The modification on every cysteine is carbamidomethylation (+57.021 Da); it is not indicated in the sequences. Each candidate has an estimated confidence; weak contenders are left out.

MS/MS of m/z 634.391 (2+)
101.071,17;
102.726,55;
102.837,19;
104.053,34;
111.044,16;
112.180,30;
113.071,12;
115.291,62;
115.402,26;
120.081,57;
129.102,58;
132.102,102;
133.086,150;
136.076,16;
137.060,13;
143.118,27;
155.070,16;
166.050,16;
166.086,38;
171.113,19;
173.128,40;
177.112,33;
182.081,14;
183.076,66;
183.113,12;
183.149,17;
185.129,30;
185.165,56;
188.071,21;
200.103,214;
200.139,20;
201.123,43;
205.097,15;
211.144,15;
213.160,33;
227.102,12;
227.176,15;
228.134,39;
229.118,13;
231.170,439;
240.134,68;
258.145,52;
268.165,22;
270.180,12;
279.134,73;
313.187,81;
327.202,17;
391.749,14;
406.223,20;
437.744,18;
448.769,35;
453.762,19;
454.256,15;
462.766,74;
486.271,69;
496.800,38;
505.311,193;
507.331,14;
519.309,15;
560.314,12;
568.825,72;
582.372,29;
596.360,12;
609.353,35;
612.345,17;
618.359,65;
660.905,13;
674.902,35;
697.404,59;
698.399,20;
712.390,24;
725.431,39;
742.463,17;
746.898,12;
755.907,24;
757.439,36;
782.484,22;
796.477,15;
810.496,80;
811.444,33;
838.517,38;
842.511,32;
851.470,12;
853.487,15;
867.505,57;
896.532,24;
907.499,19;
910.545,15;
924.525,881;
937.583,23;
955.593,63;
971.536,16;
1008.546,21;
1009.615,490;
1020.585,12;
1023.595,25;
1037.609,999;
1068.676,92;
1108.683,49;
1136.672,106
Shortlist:
- AQILRDLGGIVL, probability 99%
Mods: none
Elemental formula: C57H102N16O16
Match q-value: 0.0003
From protein: Aconitate hydratase, mitochondrial (ACO2, Q99798)
Location: 433-444
Species: Homo sapiens
Order not fixed by the main ion series: A1-Q2, L7-G8
Fragment assignments:
1037.609: b10
924.525: b9
1009.615: a10
231.170: y2
200.103: b2
1136.672: b11
132.102: y1
1068.676: y10
313.187: b3
462.766: b9²⁺
183.076: b2-NH3
955.593: y9
697.404: b6
867.505: b8
1108.683: a11
201.123: DL-CO internal
228.134: LGG internal
213.160: y2-H2O
842.511: y8
582.372: b5
143.118: LG-CO internal
896.532: a9
937.583: y9-H2O
453.762: b9-H2O²⁺
907.499: b9-NH3
171.113: LG internal
327.202: GGIV internal
101.071: Q immonium
519.309: b10²⁺
454.256: b9-NH3²⁺
227.176: IL internal
229.118: DL internal
270.180: GIV internal
1020.585: b10-NH3

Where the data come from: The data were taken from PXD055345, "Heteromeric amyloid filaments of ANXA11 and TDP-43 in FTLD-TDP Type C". Derived from Homo sapiens. Peptides were produced with chymotrypsin as the protease. The measurements used Q Exactive Plus as the mass spectrometer and HCD for fragmentation.